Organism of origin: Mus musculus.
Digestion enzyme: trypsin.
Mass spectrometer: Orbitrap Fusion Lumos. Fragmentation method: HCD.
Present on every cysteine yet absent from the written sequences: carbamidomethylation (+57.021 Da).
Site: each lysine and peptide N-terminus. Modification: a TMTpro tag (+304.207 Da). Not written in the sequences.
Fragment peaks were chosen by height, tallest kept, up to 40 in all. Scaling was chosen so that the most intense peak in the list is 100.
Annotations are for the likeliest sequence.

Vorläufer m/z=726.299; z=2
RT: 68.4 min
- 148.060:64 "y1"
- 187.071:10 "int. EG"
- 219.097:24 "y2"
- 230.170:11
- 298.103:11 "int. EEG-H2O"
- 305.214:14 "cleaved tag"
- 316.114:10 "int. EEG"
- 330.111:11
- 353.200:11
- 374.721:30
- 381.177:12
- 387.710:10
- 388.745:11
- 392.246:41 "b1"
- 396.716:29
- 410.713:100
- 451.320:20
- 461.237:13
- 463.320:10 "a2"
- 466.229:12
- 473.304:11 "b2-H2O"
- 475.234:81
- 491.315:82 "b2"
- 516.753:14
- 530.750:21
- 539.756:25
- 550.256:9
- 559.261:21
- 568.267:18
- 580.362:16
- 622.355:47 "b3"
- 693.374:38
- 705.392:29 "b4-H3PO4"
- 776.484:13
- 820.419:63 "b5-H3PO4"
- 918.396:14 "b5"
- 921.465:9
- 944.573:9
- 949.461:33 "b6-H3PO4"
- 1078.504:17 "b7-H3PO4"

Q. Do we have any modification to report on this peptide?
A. Yes, namely phosphorylation on T4.

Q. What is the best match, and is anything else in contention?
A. SVMT[Phospho]DEEGAE
Assignment confidence: 0.99
Other contenders: nothing close

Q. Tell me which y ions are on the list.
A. y1 and y2.